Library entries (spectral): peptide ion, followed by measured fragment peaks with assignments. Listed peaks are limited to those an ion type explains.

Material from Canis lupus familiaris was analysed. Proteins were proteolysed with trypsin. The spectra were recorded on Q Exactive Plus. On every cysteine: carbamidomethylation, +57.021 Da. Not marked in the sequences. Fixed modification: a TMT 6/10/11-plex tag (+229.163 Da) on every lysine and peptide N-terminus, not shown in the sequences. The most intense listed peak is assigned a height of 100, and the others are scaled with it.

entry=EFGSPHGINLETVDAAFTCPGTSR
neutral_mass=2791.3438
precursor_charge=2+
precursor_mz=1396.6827
#m/z|norm. int.|assignment
110.072|16.3|imm H
158.093|8.0|y1-NH3
175.119|31.2|y1
207.124|5.9|internal PH-CO
230.170|35.8|cleaved tag
235.119|17.8|internal PH
262.150|6.1|y2
331.220|21.4|a1
359.213|54.8|b1
478.288|11.6|a2
500.247|23.2|y5-NH3
506.283|27.4|b2
517.273|41.9|y5
535.298|6.9|a3
563.304|25.8|b3
622.337|38.6|a4
632.319|11.4|b4-H2O
650.336|78.0|b4
660.285|7.6|y6-NH3
677.304|15.9|y6
747.381|12.9|b5
778.347|16.7|y7
884.444|39.0|b6
925.413|15.2|y8
941.468|27.8|b7
996.445|8.7|y9
1054.549|24.8|b8
1067.493|100.0|y10
1165.475|6.7|y11-NH3
1168.594|12.3|b9
1182.513|14.6|y11
1217.576|6.7|y23^2
1382.644|23.7|y13
1387.672|20.1|precursor-H2O^2
1493.655|5.9|y14-H2O
1511.666|18.0|y14
1624.736|11.6|y15
1725.831|14.1|b14
Estimated confidence: 99%

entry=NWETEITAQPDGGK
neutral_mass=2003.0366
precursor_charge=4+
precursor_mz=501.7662
#m/z|norm. int.|assignment
101.071|45.0|imm Q
102.055|74.2|imm E
145.097|27.9|internal TA-CO
159.092|11.2|imm W
173.092|20.7|internal TA
185.092|16.2|internal PD-CO
197.128|19.0|internal IT-H2O
203.102|9.6|internal ET-CO
213.087|31.3|internal PD
215.138|20.1|internal IT
230.170|100.0|cleaved tag
231.097|24.8|internal ET
316.219|13.2|a1
342.698|12.6|y5-H2O^2
344.213|58.1|b1
351.703|26.1|y5^2
376.275|95.5|y1
406.727|11.0|y6-H2O^2
433.297|16.8|y2
490.318|81.1|y3
530.289|43.8|b2
587.330|12.8|y4-H2O
605.346|40.0|y4
631.337|12.0|a3
659.334|43.0|b3
684.385|17.3|y5-H2O
702.398|79.3|y5
742.370|19.4|b4-H2O
760.383|24.4|b4
861.424|11.9|a5
871.415|17.2|b5-H2O
889.424|47.6|b5
Estimated confidence: 99%

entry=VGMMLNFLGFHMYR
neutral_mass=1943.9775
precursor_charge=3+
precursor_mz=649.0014
#m/z|norm. int.|assignment
104.053|14.1|imm M
110.072|32.4|imm H
120.081|100.0|imm F
136.076|8.5|imm Y
158.092|2.7|y1-NH3
175.119|11.6|y1
228.134|6.1|internal LN
230.170|21.0|cleaved tag
269.107|7.3|internal HM
285.133|3.1|internal FH
301.243|3.4|a1
303.643|10.3|y4^2
321.154|2.6|y2-NH3
329.237|6.1|b1
338.181|2.7|y2
342.157|12.0|internal GFH
377.179|3.2|y5^2
386.258|10.7|b2
462.230|3.2|y7^2
469.220|6.6|y3
473.194|3.4|internal GFHM
489.303|5.1|a3
517.301|34.2|b3
589.253|2.6|y4-NH3
606.284|10.4|y4
733.428|2.5|a5
753.343|4.3|y5
761.425|17.5|b5
810.372|34.3|y6
875.465|26.6|b6
923.464|12.6|y7
1022.523|4.3|b7
1070.528|7.7|y8
1184.547|4.9|y9
Estimated confidence: 99%

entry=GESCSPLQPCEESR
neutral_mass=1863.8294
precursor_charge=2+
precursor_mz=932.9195
#m/z|norm. int.|assignment
112.087|15.6|imm R-NH3
133.043|12.5|imm C(cam)
175.118|53.6|y1
230.170|96.1|cleaved tag
262.151|92.1|y2
287.192|20.9|b1
387.135|26.4|internal PCE
388.241|28.6|a2
391.194|21.9|y3
416.230|45.5|b2
475.271|14.3|a3
503.267|26.5|b3
516.177|21.1|internal PCEE
635.303|33.5|a4
663.299|36.5|b4
722.330|38.7|a5
732.320|25.1|b5-H2O
750.328|61.2|b5
760.293|33.4|y6-NH3
777.316|100.0|y6
905.383|14.7|y7
923.924|29.3|precursor-H2O^2
924.408|53.6|precursor-NH3^2
960.461|33.5|b7
1088.526|98.2|b8
1115.512|57.6|y9
1202.548|16.8|y10
1203.548|19.1|y10 isotope
1449.596|25.3|y12
Estimated confidence: 99%

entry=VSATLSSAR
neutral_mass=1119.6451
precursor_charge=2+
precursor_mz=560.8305
#m/z|norm. int.|assignment
112.087|13.1|imm R-NH3
157.109|3.4|y1-H2O
158.093|33.7|y1-NH3
159.077|8.5|internal SA
175.119|75.2|y1
229.130|20.8|y2-NH3
230.170|100.0|cleaved tag
242.114|3.5|internal SAT-H2O
246.156|8.9|y2
260.124|8.0|internal SAT
301.243|31.1|a1
316.161|11.4|y3-NH3
329.239|28.8|b1
333.187|3.9|y3
403.195|9.1|y4-NH3
416.270|10.3|b2
420.223|4.8|y4
459.313|5.0|a3
487.308|18.0|b3
533.307|3.2|y5
551.826|19.4|precursor-H2O^2
570.346|9.1|b4-H2O
588.357|42.3|b4
634.347|8.2|y6
683.425|3.8|b5-H2O
701.442|20.2|b5
705.391|8.2|y7
770.467|10.0|b6-H2O
788.475|14.1|b6
792.422|44.1|y8
847.503|3.5|a7
857.491|9.0|b7-H2O
875.503|8.1|b7
928.531|3.6|b8-H2O
Estimated confidence: 99%

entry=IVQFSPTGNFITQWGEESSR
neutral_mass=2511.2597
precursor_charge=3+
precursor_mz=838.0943
#m/z|norm. int.|assignment
101.071|8.3|imm Q
102.055|4.8|imm E
112.087|4.7|imm R-NH3
120.081|100.0|imm F
158.092|7.7|y1-NH3
159.091|18.0|imm W
171.113|14.3|internal PT-CO
172.071|5.1|internal GN
175.119|19.6|y1
181.096|6.8|internal PT-H2O
187.071|5.8|internal GE
199.108|15.3|internal PT
230.113|14.8|internal TQ
230.170|40.4|cleaved tag
262.118|5.3|internal NF
262.151|9.1|y2
315.258|10.4|a1
332.156|5.5|y3-NH3
343.254|24.4|b1
349.184|17.1|y3
370.171|22.2|internal PTGN
442.323|28.0|b2
478.227|11.6|y4
480.710|5.3|y8-H2O^2
517.241|8.9|internal PTGNF
570.381|47.8|b3
607.265|6.9|y5
664.290|45.8|y6
717.451|37.7|b4
776.487|12.0|a5
786.468|11.8|b5-H2O
804.482|62.9|b5
850.368|46.4|y7
961.400|11.5|y8-NH3
978.423|15.8|y8
1002.583|5.8|b7
1059.602|8.7|b8
1079.475|57.4|y9
1173.647|20.7|b9
1192.557|22.9|y10
1320.713|9.1|b10
Estimated confidence: 99%